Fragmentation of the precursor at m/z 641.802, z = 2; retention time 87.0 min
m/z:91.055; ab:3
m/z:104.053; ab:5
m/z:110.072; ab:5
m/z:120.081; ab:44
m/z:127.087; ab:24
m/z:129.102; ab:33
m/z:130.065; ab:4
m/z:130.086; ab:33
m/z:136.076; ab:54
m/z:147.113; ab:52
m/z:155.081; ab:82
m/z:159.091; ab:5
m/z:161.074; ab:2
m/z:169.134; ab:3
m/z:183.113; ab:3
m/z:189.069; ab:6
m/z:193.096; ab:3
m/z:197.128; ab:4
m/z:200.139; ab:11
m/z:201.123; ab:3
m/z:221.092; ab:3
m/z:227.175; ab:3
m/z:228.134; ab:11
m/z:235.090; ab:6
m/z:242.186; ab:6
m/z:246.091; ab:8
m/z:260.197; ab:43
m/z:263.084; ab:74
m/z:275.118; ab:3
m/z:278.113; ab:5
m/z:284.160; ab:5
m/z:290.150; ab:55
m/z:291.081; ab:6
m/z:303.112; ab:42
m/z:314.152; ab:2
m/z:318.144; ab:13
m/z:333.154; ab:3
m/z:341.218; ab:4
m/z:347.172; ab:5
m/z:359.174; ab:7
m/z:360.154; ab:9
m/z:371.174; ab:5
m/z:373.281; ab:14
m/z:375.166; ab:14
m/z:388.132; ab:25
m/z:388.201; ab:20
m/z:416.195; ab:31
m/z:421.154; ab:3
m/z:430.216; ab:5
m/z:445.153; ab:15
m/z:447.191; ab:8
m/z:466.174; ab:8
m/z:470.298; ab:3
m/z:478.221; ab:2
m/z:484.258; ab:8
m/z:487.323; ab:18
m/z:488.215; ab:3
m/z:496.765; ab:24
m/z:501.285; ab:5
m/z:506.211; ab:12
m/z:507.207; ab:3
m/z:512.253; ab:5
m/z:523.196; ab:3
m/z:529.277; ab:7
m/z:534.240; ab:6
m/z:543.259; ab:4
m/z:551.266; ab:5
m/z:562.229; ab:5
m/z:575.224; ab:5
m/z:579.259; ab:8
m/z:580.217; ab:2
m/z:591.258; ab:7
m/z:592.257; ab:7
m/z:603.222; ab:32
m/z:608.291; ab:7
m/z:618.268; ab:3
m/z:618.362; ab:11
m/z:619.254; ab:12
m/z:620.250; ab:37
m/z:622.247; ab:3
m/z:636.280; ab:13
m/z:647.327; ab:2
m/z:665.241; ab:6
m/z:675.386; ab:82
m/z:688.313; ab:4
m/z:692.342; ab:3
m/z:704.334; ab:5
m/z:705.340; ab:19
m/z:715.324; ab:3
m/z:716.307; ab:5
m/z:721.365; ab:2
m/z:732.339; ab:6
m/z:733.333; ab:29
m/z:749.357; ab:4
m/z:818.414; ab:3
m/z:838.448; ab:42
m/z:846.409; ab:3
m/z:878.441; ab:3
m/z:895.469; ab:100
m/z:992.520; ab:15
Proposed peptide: C[+39.9949]FPGYGMNILK
Conf.: medium, 75%
Neutral mass: 1281.589 Da
Fragment matches: M immonium (104.053) | F immonium (120.081) | internal-PG-CO (127.087) | y1-H2O (129.102) | y1-NH3 (130.086) | Y immonium (136.076) | y1 (147.113) | internal-PG (155.081) | internal-GM-CO (161.074) | internal-GM (189.069) | internal-GY-CO (193.096) | internal-NI-CO (200.139) | internal-GY (221.092) | internal-IL (227.175) | internal-NI (228.134) | y2-H2O (242.186) | internal-MN (246.091) | y2 (260.197) | a2 (263.084) | internal-GYG (278.113) | b2 (291.081) | internal-GMN (303.112) | internal-PGY (318.144) | internal-NIL (341.218) | internal-MNI (359.174) | y3 (373.281) | internal-PGYG (375.166) | b3 (388.132) | internal-GMNI (416.195) | b4 (445.153) | internal-YGMN (466.174) | y4-NH3 (470.298) | y4 (487.323) | y9++ (496.765) | y5 (618.362) | internal-PGYGMN (620.250) | b6 (665.241) | y6 (675.386) | y7 (838.448) | y8-NH3 (878.441) | y8 (895.469) | y9 (992.520)

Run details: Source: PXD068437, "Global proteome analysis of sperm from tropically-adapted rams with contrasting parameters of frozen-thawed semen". The sample analysed here came from Ovis aries. Sample details: strain: hair sheep. The enzyme used for digestion was trypsin. Instrument | Q Exactive Plus.